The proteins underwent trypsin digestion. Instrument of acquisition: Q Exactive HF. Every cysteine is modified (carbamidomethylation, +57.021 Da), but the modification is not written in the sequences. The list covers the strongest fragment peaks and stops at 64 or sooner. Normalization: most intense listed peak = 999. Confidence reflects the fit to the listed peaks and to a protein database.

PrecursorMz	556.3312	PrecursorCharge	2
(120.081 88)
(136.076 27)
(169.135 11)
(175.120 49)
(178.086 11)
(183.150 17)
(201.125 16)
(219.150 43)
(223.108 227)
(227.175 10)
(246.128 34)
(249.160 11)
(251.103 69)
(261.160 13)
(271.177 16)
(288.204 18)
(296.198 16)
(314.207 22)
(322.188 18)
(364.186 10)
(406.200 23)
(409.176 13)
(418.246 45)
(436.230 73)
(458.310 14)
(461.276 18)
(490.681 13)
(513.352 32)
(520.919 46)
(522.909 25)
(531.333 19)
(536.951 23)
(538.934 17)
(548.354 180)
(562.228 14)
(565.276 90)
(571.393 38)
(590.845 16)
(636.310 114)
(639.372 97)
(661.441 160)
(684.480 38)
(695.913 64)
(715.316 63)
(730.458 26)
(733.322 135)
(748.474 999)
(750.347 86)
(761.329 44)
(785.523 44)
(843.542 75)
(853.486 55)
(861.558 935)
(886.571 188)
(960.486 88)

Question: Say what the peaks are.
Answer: y1+ = 175.120 | y2+ = 288.204 | y4+ = 548.354 | y5+ = 661.441 | y6+ = 748.474 | y7+ = 861.558 | b2+ = 251.103 | b3+ = 364.186 | y2-NH3+ = 271.177 | y3-NH3+ = 418.246 | y4-NH3+ = 531.333 | y6-H2O+ = 730.458 | y7-H2O+ = 843.542 | a2+ = 223.108 | internal-LS = 201.125 | internal-LF = 261.160 | internal-LSL-H2O = 296.198 | internal-LSL = 314.207 | internal-SLLF = 461.276 | F immonium = 120.081 | Y immonium = 136.076

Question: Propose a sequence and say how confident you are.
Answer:
  SYLSLLFLR	firm, 99%
Another precursor seems to contribute: LLTTLLALVR (2+), giving b2+ = 227.175 | y4+ = 458.310 | y5+ = 571.393 | y6+ = 684.480 | y7+ = 785.523 | y8+ = 886.571